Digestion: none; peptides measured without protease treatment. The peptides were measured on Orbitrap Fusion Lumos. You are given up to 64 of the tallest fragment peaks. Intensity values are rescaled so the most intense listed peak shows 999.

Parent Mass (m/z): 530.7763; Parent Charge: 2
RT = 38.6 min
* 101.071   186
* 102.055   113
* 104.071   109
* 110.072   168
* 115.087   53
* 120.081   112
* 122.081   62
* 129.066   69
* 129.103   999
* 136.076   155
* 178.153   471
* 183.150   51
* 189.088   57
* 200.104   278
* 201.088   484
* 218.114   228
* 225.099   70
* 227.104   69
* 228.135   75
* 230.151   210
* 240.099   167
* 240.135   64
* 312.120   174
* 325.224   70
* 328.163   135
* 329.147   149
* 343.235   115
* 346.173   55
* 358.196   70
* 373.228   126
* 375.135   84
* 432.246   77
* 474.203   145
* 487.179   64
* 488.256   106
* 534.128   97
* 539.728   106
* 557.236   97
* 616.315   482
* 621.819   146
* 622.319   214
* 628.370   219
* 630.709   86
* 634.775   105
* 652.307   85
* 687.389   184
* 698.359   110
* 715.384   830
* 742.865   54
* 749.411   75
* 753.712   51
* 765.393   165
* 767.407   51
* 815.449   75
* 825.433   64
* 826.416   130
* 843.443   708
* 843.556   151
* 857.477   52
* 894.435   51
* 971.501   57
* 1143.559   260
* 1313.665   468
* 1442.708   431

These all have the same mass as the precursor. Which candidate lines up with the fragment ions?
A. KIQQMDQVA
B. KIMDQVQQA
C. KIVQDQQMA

B, sequence KIMDQVQQA. Tally of matched b and y ions: 1 for A, 9 for B and 1 for C.

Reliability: 99%
Ion assignments:
218.114 y2
346.173 y3
373.228 b3
488.256 b4
616.315 b5
715.384 b6
358.196 b6^2
843.443 b7
971.501 b8
200.104 y2-H2O
201.088 y2-NH3
328.163 y3-H2O
329.147 y3-NH3
698.359 b6-NH3
825.433 b7-H2O
826.416 b7-NH3
687.389 a6
815.449 a7
375.135 internal-MDQ
474.203 internal-MDQV
101.071 imm. Q